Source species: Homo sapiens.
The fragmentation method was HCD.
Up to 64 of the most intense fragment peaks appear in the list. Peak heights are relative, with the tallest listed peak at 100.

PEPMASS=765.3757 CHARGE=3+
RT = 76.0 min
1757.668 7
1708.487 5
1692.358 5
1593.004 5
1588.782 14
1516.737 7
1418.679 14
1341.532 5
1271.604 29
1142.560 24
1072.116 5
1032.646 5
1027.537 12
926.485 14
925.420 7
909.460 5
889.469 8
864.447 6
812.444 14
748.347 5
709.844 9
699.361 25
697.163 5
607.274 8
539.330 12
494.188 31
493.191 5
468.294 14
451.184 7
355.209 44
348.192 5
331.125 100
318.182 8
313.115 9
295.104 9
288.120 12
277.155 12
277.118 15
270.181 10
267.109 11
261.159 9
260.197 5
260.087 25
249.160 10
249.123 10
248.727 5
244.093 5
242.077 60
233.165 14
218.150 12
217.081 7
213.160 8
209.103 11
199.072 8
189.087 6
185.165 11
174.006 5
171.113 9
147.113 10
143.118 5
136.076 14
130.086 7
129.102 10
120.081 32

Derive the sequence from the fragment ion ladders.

The precursor ion (m/z 765.3757, charge 3+) has a neutral mass of 2293.105 Da.

y fragments, read from the C-terminus, starting with one water and one proton (19.018):
y1 147.113: +128.095 = K
y2 218.150: +71.037 = A
y3 355.209: +137.059 = H
y4 468.294: +113.085 = L/I
y5 539.330: +71.036 = A
y6 699.361: +160.031 = C(+57.02)
y7 812.444: +113.083 = L/I
y8 926.485: +114.041 = N
y9 1027.537: +101.052 = T
y10 1142.560: +115.023 = D
y11 1271.604: +129.044 = E
y12 1418.679: +147.075 = F
y14 1588.782: +170.103 = maybe A + V, or G + L/I; order not shown
End of the y ladder to MH+: 705.33 = a gap, not read here

b ions: N-terminus first, starting mass one proton (1.007):
b2 260.087: +259.080 = maybe C(+57.02) + V, or M + Q; order not shown
b3 331.125: +71.038 = A
b4 494.188: +163.063 = Y
b5 607.274: +113.086 = L/I

The complement of y 1588.782 lies 99.06 from b 607.274: V

Combined: [259.080 Da]AYLV[170.103 Da]FEDTNLC(cam)ALHAK. These steps give only the mass of each gap. L = Leu or Ile.

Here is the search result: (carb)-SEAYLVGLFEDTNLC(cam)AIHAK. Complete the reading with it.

The gap of 259.080 is (carb)-SE, calculated 259.080.
The gap of 170.103 is GL, calculated 170.106.
Whole peptide: calculated 2293.105 Da, measured 2293.105.

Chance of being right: 99%
Annotation: y_1 (147.113); y_2 (218.150); y_3 (355.209); y_4 (468.294); y_5 (539.330); y_6 (699.361); y_7 (812.444); y_8 (926.485); y_9 (1027.537); y_10 (1142.560); y_11 (1271.604); y_12 (1418.679); y_12²⁺ (709.844); y_14 (1588.782); b_2 (260.087); b_3 (331.125); b_4 (494.188); b_5 (607.274); y_1-H2O (129.102); y_1-NH3 (130.086); y_8-NH3 (909.460); b_2-H2O (242.077); b_3-H2O (313.115); int GL-CO (143.118); int GL (171.113); int LV-CO (185.165); int DT-CO (189.087); int DT-H2O (199.072); int HA (209.103); int LV (213.160); int DT (217.081); int LF-CO (233.165); int FE-CO (249.123); int YL-CO (249.160); int LF (261.159); int LVG (270.181); int FE (277.118); int YL (277.155); int GLF (318.182); int AYL (348.192); int FEDT (493.191); F immonium (120.081); Y immonium (136.076)